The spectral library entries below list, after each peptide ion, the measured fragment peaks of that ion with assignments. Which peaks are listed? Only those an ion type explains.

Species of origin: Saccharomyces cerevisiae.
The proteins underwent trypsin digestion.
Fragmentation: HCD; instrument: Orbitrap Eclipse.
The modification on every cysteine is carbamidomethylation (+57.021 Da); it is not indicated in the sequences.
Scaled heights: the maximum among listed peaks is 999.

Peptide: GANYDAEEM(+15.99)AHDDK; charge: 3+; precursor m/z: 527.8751
243.108  516 b(3)
250.118  999 internal-NY-CO
262.140  682 y(2)
278.112  326 internal-NY
279.097  383 internal-YD
377.166  277 y(3)
486.687  332 y(8)-H2O(2+)
495.691  396 y(8)(2+)
514.226  479 y(4)
522.204  270 parent-NH3(3+)
531.213  925 y(9)(2+)
585.254  276 y(5)
588.726  884 y(10)(2+)
638.259  258 y(11)-CH4SO(2+)
668.294  337 y(6)-CH4SO
670.248  374 y(11)(2+)
718.766  413 y(12)-NH3(2+)
727.278  453 y(12)(2+)
732.294  361 y(6)
797.340  342 y(7)-CH4SO
861.338  765 y(7)
990.377  563 y(8)
1061.422  431 y(9)
1176.430  317 y(10)
1177.437  360 y(10)+i
Estimated probability: 0.99

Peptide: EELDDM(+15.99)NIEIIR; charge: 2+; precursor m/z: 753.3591
175.118  448 y(1)
231.097  253 a(2)
241.080  206 b(2)-H2O
259.091  589 b(2)
288.203  337 y(2)
401.284  274 y(3)
530.329  999 y(4)
643.420  286 y(5)
757.463  469 y(6)
1019.517  430 y(8)
1070.540  274 y(9)-CH4SO
1134.542  911 y(9)
1247.634  473 y(10)
Estimated probability: 0.99